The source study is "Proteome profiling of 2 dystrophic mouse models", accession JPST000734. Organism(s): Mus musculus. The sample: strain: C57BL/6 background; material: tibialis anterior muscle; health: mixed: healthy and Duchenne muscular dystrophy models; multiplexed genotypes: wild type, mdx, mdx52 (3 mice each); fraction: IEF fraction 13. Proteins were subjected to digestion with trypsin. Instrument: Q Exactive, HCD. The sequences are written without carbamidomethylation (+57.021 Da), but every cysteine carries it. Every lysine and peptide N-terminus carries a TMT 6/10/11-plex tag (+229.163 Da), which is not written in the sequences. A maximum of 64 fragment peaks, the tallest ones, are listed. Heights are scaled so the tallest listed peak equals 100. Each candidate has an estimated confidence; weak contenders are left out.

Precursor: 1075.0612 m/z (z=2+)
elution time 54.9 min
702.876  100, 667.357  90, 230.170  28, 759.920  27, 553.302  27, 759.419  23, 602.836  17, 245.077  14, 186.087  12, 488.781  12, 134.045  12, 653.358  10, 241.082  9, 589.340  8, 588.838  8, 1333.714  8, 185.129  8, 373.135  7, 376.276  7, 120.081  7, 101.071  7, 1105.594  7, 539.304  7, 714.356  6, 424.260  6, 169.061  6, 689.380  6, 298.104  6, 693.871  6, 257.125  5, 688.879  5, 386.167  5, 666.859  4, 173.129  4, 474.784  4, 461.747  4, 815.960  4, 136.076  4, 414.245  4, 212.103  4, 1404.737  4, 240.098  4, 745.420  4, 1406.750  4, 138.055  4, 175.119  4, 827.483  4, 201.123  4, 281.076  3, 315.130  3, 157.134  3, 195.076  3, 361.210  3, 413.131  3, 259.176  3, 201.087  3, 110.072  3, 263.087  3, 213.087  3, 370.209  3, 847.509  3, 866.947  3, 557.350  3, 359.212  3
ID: MKEEEVEALLAGQED
Posterior probability: 99%
Chemical formula: C86[13C]8H155N19[15N]2O33S; Calculated monoisotopic mass: 2148.1026 Da; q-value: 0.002; Protein: Myosin light chain 1/3, skeletal muscle isoform (Myl1, P05977); Residues: 157-171; Species: Mus musculus
Ion assignments:
702.876  100 (b8^2), 667.357  90 (b7^2), 230.170  28 (intact tag), 759.920  27 (b9^2+i), 553.302  27 (none), 759.419  23 (b9^2), 602.836  17 (none), 245.077  14 (y2-H2O), 186.087  12 (int. GQ), 488.781  12 (none), 134.045  12 (y1), 653.358  10 (none), 241.082  9 (none), 589.340  8 (none), 588.838  8 (none), 1333.714  8 (b7), 185.129  8 (int. AL), 373.135  7 (y3-H2O), 376.276  7 (none), 120.081  7 (none), 101.071  7 (Q immonium), 1105.594  7 (b5), 539.304  7 (none), 714.356  6 (none), 424.260  6 (none), 169.061  6 (none), 689.380  6 (none), 298.104  6 (none), 693.871  6 (b8-H2O^2), 257.125  5 (int. AGQ), 688.879  5 (none), 386.167  5 (int. AGQE), 666.859  4 (none), 173.129  4 (none), 474.784  4 (none), 461.747  4 (none), 815.960  4 (b10^2), 136.076  4 (none), 414.245  4 (none), 212.103  4 (none), 1404.737  4 (b8), 240.098  4 (none), 745.420  4 (none), 1406.750  4 (none), 138.055  4 (none), 175.119  4 (none), 827.483  4 (none), 201.123  4 (none), 281.076  3 (none), 315.130  3 (int. GQE), 157.134  3 (int. AL-CO), 195.076  3 (none), 361.210  3 (b1), 413.131  3 (none), 259.176  3 (none), 201.087  3 (int. EA), 110.072  3 (none), 263.087  3 (y2), 213.087  3 (none), 370.209  3 (int. LAGQ), 847.509  3 (b3), 866.947  3 (none), 557.350  3 (none), 359.212  3 (none)